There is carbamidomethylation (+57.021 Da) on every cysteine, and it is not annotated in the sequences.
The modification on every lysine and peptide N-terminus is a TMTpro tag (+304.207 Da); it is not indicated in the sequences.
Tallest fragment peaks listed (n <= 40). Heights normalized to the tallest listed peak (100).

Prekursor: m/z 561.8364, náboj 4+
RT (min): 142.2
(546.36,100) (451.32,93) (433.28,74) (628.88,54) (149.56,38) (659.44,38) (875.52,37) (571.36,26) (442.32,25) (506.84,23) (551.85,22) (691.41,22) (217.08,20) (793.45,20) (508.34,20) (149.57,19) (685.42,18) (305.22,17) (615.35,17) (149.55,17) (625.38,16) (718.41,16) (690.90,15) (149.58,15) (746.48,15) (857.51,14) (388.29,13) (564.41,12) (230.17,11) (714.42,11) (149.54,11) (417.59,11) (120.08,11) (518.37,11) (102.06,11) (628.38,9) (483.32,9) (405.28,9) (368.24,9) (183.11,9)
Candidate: QLLSELDEEKK
Assignment confidence: confident
Elemental formula: C81[13C]21H173N17[15N]6O31
Share of listed intensity explained: 64%
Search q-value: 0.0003
Measured neutral mass: 2243.316 Da
Assignments:
| m/z | ion |
|---|---|
| 102.06 | imm. E |
| 217.08 | int. SE |
| 305.22 | intact tag |
| 405.28 | a1 |
| 433.28 | b1 |
| 442.32 | y2²⁺ |
| 451.32 | y1 |
| 506.84 | y3²⁺ |
| 518.37 | a2 |
| 546.36 | b2 |
| 571.36 | y4²⁺ |
| 628.88 | y5²⁺ |
| 659.44 | b3 |
| 685.42 | y6²⁺ |
| 746.48 | b4 |
| 793.45 | y8²⁺ |
| 857.51 | b5-H2O |
| 875.52 | b5 |

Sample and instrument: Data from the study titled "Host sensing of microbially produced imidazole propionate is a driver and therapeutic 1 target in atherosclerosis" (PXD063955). The sample originates from Mus musculus. The sample was digested using trypsin. The instrument in this experiment was Orbitrap Fusion; ions were fragmented by HCD.